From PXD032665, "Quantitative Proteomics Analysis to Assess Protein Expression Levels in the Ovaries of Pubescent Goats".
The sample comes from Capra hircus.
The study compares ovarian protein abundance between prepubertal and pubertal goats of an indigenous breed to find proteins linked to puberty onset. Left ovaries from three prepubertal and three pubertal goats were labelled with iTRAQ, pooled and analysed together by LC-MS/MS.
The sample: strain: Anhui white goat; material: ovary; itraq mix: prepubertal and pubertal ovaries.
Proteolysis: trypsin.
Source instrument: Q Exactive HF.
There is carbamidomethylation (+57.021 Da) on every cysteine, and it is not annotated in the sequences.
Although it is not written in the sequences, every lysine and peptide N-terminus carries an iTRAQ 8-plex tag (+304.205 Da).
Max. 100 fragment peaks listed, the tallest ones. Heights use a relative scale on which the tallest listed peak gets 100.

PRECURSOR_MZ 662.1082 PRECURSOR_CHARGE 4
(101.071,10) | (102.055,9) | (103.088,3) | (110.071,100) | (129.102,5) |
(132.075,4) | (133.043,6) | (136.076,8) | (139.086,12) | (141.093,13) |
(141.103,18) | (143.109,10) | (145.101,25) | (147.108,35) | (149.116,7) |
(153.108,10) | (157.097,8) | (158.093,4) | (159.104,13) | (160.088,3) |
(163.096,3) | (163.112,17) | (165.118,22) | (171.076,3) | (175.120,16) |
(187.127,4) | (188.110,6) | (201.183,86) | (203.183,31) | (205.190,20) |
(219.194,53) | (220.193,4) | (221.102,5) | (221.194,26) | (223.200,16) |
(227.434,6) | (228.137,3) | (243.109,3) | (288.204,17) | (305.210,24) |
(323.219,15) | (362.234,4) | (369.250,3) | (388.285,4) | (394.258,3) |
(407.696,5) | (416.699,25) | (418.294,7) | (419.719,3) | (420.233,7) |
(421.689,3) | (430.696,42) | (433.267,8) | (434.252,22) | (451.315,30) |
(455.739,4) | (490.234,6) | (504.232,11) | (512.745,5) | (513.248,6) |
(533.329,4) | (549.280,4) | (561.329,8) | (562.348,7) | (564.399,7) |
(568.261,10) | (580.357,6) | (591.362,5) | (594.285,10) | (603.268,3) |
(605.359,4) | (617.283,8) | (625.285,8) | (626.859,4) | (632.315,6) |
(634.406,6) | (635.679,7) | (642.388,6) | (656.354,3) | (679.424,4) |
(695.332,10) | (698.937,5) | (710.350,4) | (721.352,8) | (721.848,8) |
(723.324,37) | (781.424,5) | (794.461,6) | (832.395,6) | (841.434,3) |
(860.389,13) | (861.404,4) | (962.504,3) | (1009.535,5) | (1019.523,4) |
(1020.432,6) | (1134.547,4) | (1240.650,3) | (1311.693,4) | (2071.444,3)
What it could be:
1. ECEHFQNLGKDDLK - 99%
Mods: only the fixed ones | Elemental formula: C94[13C]21H185N30[15N]3O35S | Calculated mass: 2644.4047 Da | Precursor error: -0.4 ppm | Share of listed intensity explained: 33% | Neutral mass: 2644.404 Da | Order taken from the database: G9-K10
Ions assigned: 101.071 = immonium Q | 102.055 = immonium E | 110.071 = immonium H | 133.043 = immonium C(cam) | 305.210 = cleaved tag | 421.689 = b4-H2O++ | 430.696 = b4++ | 434.252 = b1+ | 451.315 = y1+ | 504.232 = b5++ | 564.399 = y2+ | 568.261 = b6++ | 594.285 = b2+ | 605.359 = y5-NH3++ | 625.285 = b7++ | 642.388 = y6++ | 679.424 = y3+ | 695.332 = a3+ | 698.937 = y7++ | 723.324 = b3+ | 794.461 = y4+ | 832.395 = a4+ | 860.389 = b4+